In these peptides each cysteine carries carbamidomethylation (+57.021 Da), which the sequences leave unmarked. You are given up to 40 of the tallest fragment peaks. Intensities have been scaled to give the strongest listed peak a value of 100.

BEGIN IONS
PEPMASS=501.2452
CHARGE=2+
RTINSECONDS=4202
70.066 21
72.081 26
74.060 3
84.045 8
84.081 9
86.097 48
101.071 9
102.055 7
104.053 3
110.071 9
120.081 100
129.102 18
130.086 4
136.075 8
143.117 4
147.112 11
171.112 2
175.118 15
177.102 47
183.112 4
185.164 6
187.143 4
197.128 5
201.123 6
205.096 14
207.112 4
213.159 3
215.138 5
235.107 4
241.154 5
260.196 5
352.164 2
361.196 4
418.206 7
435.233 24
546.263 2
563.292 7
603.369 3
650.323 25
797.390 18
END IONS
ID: GFFSQPYR (99%)
Formula: C48H64N12O12; Precursor error: -0.8 ppm; Matched intensity: 62%; Measured neutral mass: 1000.476 Da
Ions assigned:
120.08  F immonium
177.10  a2
650.32  y5
435.23  y3
70.07  P immonium
797.39  y6
175.12  y1
205.10  b2
101.07  Q immonium
136.08  Y immonium
84.05  Q-NH3 immonium
418.21  y3-NH3
563.29  y4
207.11  int FS-CO
235.11  int FS
352.16  b3
546.26  y4-NH3

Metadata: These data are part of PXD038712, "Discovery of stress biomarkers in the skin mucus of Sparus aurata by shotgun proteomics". The sample was sourced from Sparus aurata. Experimental condition: material: skin mucus; treatment: hypoxia. Digest: trypsin. Acquisition instrument: Q Exactive.